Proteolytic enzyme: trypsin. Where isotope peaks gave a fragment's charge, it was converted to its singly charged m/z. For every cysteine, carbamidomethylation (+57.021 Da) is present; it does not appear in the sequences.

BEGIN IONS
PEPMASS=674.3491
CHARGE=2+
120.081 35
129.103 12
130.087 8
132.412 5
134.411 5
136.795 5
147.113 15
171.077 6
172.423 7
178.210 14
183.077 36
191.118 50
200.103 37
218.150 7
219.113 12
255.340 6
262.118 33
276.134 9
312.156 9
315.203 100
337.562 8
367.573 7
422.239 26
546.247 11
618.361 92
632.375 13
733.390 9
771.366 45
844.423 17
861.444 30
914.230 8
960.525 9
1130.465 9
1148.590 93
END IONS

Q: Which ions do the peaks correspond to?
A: 147.113 (y1+); 422.239 (y3+); 618.361 (y5+); 733.390 (y6+); 861.444 (y7+); 960.525 (y8+); 1148.590 (y10+); 200.103 (b2+); 129.103 (y1-H2O+); 130.087 (y1-NH3+); 844.423 (y7-NH3+); 183.077 (b2-NH3+); 276.134 (int FQ); 312.156 (int DPV); 120.081 (immonium F)

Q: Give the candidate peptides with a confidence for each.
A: AQSTVQDPVFQK - confident, 99%

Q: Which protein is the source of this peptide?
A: Transcription-associated protein 1 isoform X1 (LOC113501572, A0A7E5WD32, Trichoplusia ni), residues 3416 to 3427.

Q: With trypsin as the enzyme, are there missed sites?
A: Count: 0.

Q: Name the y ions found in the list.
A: y1, y3, y5, y6, y7, y8 and y10.

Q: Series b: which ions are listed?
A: b2.